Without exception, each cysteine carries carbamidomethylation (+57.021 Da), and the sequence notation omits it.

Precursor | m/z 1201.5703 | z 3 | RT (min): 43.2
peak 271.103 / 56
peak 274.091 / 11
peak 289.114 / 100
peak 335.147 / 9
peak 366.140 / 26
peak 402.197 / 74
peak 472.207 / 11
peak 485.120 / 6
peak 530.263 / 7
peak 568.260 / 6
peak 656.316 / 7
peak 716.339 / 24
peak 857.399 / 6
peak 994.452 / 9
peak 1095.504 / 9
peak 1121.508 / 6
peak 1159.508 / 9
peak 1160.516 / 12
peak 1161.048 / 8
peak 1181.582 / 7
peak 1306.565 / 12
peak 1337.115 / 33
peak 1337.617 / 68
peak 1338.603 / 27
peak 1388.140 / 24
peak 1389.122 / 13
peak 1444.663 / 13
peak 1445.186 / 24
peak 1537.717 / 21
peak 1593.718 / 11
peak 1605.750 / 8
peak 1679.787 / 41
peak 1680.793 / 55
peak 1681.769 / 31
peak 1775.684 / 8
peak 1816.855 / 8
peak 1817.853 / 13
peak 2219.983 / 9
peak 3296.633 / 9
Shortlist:
1. (carb)-SSALQWLTPEQTSGKEHPYLFSQCQAIHCR, 90%
Modified residues: carbamylation on the N-terminus
Precursor mass error: +1.7 ppm
From protein: Leukotriene A-4 hydrolase (LTA4H, P09960)
Measured neutral mass: 3601.689 Da
Residues whose order the peaks leave open: S1-A3, L7-T8, P9-E16, P18-L20, S22-I27, C29-R30
Peaks accounted for: 271.103 = b3-18 | 289.114 = b3 | 335.147 = y2 | 402.197 = b4 | 472.207 = y3 | 530.263 = b5 | 568.260 = y4-17 | 716.339 = b6 | 1159.508 = y9 | 1160.516 = y9 isotope | 1306.565 = y10 | 1337.115 = y22^2+ | 1337.617 = y22^2+ isotope | 1679.787 = y13 | 1680.793 = y13 isotope | 1816.855 = y14 | 1817.853 = y14 isotope | 3296.633 = y27-18

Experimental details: Source species: Homo sapiens. Sample conditions: material: lung tissue; clinical group: adjacent non-tumor lung; method: label-free LC-MS/MS, Q Exactive, basic reversed-phase fractionation; fraction: bRPLC fraction 12. Cleavage enzyme: trypsin. The method of fragmentation was HCD.